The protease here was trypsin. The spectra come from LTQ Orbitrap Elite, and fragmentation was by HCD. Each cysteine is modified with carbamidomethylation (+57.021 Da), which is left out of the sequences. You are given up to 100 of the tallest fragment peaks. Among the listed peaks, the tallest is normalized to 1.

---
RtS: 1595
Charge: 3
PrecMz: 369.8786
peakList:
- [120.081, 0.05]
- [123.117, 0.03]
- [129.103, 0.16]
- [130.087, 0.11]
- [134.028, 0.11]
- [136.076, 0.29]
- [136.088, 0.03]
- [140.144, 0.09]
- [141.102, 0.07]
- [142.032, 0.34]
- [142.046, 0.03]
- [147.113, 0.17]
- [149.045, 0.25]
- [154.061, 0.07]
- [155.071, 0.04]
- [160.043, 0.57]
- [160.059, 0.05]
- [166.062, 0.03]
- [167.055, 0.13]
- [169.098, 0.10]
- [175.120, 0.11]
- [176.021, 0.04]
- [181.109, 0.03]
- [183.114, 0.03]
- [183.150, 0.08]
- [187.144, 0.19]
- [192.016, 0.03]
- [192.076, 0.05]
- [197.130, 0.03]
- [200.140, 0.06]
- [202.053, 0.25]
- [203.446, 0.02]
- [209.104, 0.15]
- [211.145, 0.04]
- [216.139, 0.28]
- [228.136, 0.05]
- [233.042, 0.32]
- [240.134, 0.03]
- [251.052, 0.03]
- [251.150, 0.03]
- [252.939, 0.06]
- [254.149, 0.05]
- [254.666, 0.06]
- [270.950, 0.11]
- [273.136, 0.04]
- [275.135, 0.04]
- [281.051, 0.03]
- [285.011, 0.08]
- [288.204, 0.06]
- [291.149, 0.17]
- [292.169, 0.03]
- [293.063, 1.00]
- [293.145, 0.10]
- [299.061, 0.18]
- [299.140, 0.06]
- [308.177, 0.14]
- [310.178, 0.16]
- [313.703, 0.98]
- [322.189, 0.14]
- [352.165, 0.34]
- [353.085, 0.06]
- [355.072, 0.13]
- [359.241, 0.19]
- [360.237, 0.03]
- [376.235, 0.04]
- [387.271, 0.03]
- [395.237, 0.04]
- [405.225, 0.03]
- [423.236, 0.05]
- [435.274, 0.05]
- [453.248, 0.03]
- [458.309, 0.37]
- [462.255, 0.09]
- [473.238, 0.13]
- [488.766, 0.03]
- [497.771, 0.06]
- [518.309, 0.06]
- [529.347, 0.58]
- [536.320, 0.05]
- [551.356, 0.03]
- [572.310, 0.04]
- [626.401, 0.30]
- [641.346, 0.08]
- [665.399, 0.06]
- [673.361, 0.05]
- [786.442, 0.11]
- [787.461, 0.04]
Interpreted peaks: y1-18 at 129.10, y1-17 at 130.09, Imm-Y at 136.08, y1 at 147.11, y2-18 at 292.17, y2 at 310.18, b3 at 322.19, b4 at 435.27, y7-18(2+) at 453.25, y7(2+) at 462.26, y3 at 473.24, y8-18(2+) at 488.77, y8(2+) at 497.77, b5-18 at 518.31, b5 at 536.32, y4 at 572.31, y5 at 673.36, y6 at 786.44
Call: LAHLTVYYK, probability 90%
Chemical formula: C54H82N12O13 | Mass error: +1.4 ppm | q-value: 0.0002 | Order not shown by the fragments: none